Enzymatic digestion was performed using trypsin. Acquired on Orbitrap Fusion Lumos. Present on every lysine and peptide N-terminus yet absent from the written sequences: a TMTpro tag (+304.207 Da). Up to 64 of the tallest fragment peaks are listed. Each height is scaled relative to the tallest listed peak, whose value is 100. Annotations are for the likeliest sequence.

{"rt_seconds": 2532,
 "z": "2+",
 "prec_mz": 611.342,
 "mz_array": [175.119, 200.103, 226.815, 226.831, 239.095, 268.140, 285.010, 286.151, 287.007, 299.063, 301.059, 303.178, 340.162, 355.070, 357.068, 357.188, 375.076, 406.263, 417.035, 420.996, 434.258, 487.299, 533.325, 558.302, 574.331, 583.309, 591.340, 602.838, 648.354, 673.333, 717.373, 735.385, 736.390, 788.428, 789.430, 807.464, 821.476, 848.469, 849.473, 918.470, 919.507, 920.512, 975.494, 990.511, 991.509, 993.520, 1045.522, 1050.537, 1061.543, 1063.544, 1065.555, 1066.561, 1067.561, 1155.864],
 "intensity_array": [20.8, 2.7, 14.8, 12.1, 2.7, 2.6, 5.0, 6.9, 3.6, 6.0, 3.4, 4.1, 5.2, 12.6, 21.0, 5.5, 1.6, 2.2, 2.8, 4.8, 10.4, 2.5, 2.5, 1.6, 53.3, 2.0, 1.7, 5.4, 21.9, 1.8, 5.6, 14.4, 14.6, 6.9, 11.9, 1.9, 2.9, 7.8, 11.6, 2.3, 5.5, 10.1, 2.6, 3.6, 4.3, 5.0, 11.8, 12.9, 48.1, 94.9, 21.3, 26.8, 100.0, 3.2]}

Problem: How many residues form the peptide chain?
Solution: Number of residues: 8.

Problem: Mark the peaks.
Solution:
y1 +R	175.119
y2 +Q	303.178
y4 +LA	487.299
y5 +S	574.331
y7 +VD	788.428
b1 +E	434.258
b2 +V	533.325
b3 +D	648.354
b4 +S	735.385
b5 +L	848.469
b6 +A	919.507
y2-NH3	286.151
y3-NH3	357.188
b4-H2O	717.373
a1	406.263

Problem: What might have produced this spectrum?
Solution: {"EVDSLAQR": "almost certain, 99%"}

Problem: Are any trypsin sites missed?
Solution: Missed cleavages: none.